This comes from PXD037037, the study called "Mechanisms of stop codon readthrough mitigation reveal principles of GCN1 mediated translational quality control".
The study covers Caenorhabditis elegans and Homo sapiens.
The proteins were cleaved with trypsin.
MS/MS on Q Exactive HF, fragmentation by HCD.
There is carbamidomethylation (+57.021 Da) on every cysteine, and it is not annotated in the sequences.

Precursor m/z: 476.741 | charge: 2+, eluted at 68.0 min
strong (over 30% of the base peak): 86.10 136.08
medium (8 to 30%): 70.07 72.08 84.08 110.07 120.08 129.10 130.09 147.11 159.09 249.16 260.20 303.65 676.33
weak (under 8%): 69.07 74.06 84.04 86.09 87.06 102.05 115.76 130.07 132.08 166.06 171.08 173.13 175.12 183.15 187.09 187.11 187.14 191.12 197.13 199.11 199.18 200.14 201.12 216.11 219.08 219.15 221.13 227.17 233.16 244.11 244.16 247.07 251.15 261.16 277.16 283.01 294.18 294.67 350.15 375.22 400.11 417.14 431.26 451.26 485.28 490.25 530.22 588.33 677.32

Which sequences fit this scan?
LYWDDLK [secure, 98%]

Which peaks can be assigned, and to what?
m/z 84.08: Imm-K-NH3
m/z 86.10: Imm-L/I
m/z 129.10: y1-H2O
m/z 130.09: y1-NH3
m/z 136.08: Imm-Y
m/z 147.11: y1
m/z 159.09: Imm-W
m/z 249.16: a2
m/z 260.20: y2
m/z 277.16: b2
m/z 350.15: int YW
m/z 375.22: y3
m/z 417.14: int WDD
m/z 490.25: y4
m/z 530.22: int WDDL
m/z 676.33: y5

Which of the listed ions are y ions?
y1, y2, y3, y4 and y5.